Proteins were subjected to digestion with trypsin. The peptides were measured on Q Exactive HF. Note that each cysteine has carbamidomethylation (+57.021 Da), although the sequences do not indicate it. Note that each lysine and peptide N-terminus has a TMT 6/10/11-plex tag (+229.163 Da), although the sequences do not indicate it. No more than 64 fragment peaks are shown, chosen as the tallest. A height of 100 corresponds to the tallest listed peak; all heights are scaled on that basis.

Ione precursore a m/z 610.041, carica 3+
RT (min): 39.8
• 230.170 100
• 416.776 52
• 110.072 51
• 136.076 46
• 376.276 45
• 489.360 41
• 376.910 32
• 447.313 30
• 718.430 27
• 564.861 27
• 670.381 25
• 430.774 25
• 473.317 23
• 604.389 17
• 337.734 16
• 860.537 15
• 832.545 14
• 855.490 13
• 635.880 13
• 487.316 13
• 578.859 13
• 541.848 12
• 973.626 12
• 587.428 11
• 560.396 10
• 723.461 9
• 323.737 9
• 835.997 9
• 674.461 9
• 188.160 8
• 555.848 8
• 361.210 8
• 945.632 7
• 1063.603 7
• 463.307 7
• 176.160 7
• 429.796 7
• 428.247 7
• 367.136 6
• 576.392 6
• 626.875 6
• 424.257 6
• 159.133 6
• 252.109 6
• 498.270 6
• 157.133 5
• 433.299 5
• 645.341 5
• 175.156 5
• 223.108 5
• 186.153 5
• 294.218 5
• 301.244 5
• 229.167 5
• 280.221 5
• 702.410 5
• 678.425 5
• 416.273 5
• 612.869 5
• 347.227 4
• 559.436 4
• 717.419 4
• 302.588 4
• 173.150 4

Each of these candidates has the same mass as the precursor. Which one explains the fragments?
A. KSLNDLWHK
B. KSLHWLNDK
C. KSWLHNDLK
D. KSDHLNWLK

Option C. Totals of matched b and y ions: 5 for A, 7 for B, 17 for C and 7 for D.

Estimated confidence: confident
Peak assignments: [(110.072, "H immonium"), (230.170, "tag ion"), (294.218, "b_1++"), (337.734, "b_2++"), (367.136, "internal-HND"), (376.276, "y_1"), (428.247, "y_5++"), (430.774, "b_3++"), (487.316, "b_4++"), (489.360, "y_2"), (555.848, "b_5++"), (559.436, "a_1"), (587.428, "b_1"), (604.389, "y_3"), (612.869, "b_6++"), (670.381, "b_7++"), (674.461, "b_2"), (718.430, "y_4"), (832.545, "a_3"), (855.490, "y_5"), (860.537, "b_3"), (945.632, "a_4"), (973.626, "b_4")]